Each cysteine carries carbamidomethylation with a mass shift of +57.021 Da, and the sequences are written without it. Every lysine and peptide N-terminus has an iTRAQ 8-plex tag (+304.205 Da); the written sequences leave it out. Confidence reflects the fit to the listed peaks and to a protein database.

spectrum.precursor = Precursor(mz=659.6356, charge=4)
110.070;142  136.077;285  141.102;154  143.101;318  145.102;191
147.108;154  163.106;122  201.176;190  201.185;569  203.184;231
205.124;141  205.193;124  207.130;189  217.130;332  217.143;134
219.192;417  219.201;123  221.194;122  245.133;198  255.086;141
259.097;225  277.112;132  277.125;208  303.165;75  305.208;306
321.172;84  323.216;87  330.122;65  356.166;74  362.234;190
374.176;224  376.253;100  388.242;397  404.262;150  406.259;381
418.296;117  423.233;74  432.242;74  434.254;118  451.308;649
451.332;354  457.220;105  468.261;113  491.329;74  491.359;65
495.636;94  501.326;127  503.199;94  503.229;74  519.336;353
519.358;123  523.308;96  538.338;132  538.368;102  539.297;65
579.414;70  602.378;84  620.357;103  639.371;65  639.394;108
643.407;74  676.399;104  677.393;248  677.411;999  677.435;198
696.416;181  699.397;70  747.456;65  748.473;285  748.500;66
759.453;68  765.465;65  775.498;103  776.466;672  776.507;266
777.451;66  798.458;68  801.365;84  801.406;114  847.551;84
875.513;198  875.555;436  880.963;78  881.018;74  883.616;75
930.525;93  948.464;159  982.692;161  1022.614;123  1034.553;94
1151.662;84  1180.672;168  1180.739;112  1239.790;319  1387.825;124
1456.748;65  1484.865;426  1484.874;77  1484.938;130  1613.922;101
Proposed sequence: TITGVVFEPFEEVKK, weak / TLTGVVFEPFEEVKK, weak
Observed mass: 2634.513 Da
Assigned peaks, assuming the first: 406.259 -> b1; 491.359 -> a2; 495.636 -> y7^3; 501.326 -> b2-H2O; 519.336 -> b2; 602.378 -> b3-H2O; 677.411 -> b4; 776.466 -> b5; 798.458 -> y8-H2O^2; 847.551 -> a6; 875.555 -> b6; 881.018 -> y9^2; 883.616 -> y2; 930.525 -> y10^2; 982.692 -> y3; 1022.614 -> b7; 1151.662 -> b8; 1387.825 -> y6; 1484.874 -> y7; 1613.922 -> y8

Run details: The sample was obtained from Arachis hypogaea. Recorded for this sample: run type: fraction series; material: shell; extract: high-pH reversed-phase peptide fraction; itraq channels: mixed treatment conditions. Protease for the digest: trypsin. Note that the instrument was TripleTOF 5600.